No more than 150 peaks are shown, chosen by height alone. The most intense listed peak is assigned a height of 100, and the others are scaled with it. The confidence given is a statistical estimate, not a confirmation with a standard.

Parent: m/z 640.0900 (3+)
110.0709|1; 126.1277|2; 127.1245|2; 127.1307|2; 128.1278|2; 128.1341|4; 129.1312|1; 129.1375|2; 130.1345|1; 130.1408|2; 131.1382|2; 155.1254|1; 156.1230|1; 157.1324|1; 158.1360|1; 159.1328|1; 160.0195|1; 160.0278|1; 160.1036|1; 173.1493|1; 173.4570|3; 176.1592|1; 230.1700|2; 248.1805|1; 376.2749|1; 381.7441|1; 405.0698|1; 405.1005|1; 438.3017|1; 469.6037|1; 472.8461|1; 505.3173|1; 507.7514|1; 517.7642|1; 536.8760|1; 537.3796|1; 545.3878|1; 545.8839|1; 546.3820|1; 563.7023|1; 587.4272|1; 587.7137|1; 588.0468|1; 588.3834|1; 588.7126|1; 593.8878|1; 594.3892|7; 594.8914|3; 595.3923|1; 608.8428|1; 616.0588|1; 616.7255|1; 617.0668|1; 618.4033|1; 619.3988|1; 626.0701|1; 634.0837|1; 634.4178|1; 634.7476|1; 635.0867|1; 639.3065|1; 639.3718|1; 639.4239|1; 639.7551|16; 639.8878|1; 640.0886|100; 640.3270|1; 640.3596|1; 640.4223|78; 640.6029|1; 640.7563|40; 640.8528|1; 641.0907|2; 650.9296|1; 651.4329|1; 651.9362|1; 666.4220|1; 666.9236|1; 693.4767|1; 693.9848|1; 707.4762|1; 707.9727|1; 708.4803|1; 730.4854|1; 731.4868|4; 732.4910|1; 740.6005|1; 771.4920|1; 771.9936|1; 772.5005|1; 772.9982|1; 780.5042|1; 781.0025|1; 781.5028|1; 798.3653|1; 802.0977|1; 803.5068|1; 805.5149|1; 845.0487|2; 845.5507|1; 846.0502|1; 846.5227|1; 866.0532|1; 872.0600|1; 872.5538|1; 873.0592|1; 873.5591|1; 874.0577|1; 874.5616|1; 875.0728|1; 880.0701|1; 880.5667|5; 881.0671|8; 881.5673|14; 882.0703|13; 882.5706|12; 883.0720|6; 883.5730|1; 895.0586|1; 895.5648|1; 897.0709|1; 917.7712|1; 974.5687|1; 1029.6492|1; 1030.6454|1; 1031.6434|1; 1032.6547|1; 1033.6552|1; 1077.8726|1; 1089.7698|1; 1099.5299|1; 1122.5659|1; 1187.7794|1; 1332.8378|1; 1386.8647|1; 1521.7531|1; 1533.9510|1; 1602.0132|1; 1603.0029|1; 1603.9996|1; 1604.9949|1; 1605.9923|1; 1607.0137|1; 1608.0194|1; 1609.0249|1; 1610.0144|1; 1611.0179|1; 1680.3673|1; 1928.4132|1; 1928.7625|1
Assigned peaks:
376.27 y1
505.32 y2
618.40 y3
731.49 y4
846.52 y5
974.57 y6
666.42 y7^2
587.43 b1
472.85 b2^2
536.88 b3^2
1187.78 b4
594.39 b4^2
650.93 b5^2
707.48 b6^2
771.99 b7^2
634.08 prec-H2O^3
640.09 prec^3
230.17 tag ion
126.13 reporter ion
127.12 reporter ion
127.13 reporter ion
128.13 reporter ion
128.13 reporter ion
129.13 reporter ion
129.14 reporter ion
130.13 reporter ion
130.14 reporter ion
131.14 reporter ion
537.38 b3^2 13C
594.89 b4^2 13C
595.39 b4^2 13C2
634.42 prec-H2O^3 13C
634.75 prec-H2O^3 13C2
635.09 prec-H2O^3 13C3
640.42 prec^3 13C
640.76 prec^3 13C2
641.09 prec^3 13C3
651.43 b5^2 13C
651.94 b5^2 13C2
666.92 y7^2 13C
707.97 b6^2 13C
708.48 b6^2 13C2
732.49 y4 13C
772.50 b7^2 13C
773.00 b7^2 13C2
Plausible peptides:
* [+229.1629]-K[+229.1629]K[+229.1629]QDLLEK[+229.1629] (99%)
PTMs: a TMT 6/10/11-plex tag on the N-terminus, a TMT 6/10/11-plex tag on K1, a TMT 6/10/11-plex tag on K2 and a TMT 6/10/11-plex tag on K8
Elemental formula: C76[13C]16H160N16[15N]4O22
Matched intensity: 70%
Cleavages seen: 7 of 7
Protein: Fibrous sheath-interacting protein 2 (FSIP2, Q5CZC0)
Location: 290-297
Taxon: Homo sapiens
Observed mass: 1917.248 Da

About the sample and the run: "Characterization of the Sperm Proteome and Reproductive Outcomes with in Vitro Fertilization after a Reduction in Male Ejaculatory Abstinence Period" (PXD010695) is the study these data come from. The biological source of the sample is Homo sapiens. The sample: material: sperm from semen; clinical group: normal. For digestion, trypsin was used. Fragmentation by HCD; spectra measured on Orbitrap Fusion.